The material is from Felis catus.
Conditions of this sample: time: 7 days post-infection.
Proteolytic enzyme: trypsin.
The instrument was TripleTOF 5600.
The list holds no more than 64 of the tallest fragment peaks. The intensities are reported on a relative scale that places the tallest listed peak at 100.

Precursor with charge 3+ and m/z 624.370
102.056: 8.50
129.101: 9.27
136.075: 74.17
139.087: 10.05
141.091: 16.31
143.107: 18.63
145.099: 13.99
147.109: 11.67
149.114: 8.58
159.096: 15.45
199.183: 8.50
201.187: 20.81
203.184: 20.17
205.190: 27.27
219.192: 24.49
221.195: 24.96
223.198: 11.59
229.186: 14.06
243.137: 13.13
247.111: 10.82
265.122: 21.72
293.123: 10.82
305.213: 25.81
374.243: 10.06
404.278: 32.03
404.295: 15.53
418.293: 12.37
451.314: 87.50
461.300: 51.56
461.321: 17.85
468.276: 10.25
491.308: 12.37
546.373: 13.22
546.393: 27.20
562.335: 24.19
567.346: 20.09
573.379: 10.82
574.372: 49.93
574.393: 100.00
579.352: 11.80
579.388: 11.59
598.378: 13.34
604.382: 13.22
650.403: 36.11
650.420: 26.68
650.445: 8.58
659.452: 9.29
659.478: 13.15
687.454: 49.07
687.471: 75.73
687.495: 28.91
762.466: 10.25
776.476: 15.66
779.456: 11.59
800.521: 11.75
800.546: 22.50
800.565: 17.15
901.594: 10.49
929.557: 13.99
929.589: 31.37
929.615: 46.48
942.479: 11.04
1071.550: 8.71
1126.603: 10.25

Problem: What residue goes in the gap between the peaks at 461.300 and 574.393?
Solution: Peak-to-peak difference 113.093; matches leucine or isoleucine (L/I), residue mass 113.084.

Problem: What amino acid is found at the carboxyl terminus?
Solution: It is lysine (K).

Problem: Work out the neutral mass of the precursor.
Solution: The value is 1870.088 Da, the product of (m/z − 1.00728) and 3.

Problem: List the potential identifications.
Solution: (+304.21)-VGLLLEYEAQK(+304.21), confident

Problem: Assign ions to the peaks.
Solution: 451.314 (y1 +K(+304.21)) | 579.388 (y2 +Q) | 650.420 (y3 +A) | 779.456 (y4 +E) | 1071.550 (y6 +EY) | 404.278 (b1 +(+304.21)-V) | 461.300 (b2 +G) | 574.393 (b3 +L) | 687.471 (b4 +L) | 800.546 (b5 +L) | 929.589 (b6 +E) | 546.393 (a3) | 901.594 (a6) | 102.056 (imm E) | 136.075 (imm Y) | 305.213 (whole tag)

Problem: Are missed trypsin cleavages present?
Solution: Zero missed sites.

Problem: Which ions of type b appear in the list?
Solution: b1, b2, b3, b4, b5 and b6.

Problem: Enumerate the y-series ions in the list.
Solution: y1, y2, y3, y4 and y6.